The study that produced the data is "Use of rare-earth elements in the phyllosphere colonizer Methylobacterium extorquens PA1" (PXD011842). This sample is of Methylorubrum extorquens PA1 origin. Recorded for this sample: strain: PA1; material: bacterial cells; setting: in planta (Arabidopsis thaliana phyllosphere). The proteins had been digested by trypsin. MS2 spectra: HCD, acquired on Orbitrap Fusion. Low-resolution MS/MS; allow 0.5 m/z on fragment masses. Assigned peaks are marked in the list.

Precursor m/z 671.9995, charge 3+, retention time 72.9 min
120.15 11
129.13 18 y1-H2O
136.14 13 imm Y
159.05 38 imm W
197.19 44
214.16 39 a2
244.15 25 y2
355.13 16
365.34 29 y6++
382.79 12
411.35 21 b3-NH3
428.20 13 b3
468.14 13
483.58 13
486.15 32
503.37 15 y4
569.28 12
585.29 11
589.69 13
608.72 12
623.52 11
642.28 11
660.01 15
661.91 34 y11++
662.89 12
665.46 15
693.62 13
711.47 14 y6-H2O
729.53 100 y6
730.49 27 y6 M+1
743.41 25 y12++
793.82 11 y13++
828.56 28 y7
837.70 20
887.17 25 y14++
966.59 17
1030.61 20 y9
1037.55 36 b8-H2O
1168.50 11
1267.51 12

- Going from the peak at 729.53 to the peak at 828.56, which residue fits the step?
  Gap of 99.03 observed, consistent with residue mass 99.07 for valine (V).

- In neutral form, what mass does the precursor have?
  The value is 2012.977 Da, the product of (m/z − 1.00728) and 3.

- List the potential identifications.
  QIWTYYEAMVPEKMPK [99%]

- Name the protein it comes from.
  Dihydrolipoyl dehydrogenase (pdhD, Q8KTE6), residues 173 to 188; it is shared, with other genes numbering 2.

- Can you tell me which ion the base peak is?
  The ion y6 accounts for m/z 729.53: the last 6 residues (PEKMPK), charge 1+.